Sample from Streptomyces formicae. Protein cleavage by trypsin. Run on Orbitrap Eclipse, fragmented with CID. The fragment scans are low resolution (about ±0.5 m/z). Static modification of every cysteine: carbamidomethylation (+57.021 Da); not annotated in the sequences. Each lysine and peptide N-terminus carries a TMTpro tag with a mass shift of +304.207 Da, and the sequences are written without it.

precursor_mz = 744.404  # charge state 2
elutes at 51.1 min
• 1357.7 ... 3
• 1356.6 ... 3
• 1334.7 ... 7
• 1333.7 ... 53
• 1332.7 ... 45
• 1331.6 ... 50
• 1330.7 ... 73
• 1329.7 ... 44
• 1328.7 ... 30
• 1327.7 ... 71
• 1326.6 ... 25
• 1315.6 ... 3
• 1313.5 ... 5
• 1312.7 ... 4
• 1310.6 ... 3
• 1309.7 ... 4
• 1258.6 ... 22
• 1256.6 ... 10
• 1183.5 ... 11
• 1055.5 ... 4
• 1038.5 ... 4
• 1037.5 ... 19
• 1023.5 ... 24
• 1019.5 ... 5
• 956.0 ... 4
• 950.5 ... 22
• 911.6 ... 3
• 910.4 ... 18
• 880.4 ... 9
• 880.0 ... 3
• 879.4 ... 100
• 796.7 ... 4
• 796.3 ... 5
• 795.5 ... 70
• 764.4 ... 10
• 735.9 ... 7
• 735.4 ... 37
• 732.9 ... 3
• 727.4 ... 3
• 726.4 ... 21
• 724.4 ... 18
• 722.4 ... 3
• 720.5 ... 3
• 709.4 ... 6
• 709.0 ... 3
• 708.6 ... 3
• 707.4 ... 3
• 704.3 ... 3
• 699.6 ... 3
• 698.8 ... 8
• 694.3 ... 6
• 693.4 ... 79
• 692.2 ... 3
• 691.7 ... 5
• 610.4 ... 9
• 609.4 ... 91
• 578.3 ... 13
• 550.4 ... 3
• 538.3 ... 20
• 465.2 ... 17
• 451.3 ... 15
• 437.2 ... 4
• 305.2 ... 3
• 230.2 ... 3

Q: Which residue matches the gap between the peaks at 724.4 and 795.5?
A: Between the peaks lies a gap of 71.1, matching alanine (A), for which the residue mass is 71.0.

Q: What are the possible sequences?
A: CLDADASK
ID confidence: 99%

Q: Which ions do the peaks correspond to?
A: 437.2 [a1], 451.3 [y1], 465.2 [b1], 538.3 [y2], 550.4 [a2], 578.3 [b2], 609.4 [y3], 610.4 [y3 iso1], 693.4 [b3], 694.3 [b3 iso1], 707.4 [y4-NH3], 724.4 [y4], 735.4 [parent-H2O^2], 764.4 [b4], 795.5 [y5], 796.3 [y5 iso1], 879.4 [b5], 910.4 [y6], 911.6 [y6 iso1], 950.5 [b6], 1019.5 [b7-H2O], 1023.5 [y7], 1037.5 [b7], 1038.5 [b7 iso1]

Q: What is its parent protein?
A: Chorismate synthase (aroC, A0A291Q388), residues 201 to 208.

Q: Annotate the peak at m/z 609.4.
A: The peak at m/z 609.4 comes from y3, that is, the last 3 residues (ASK), charge 1+.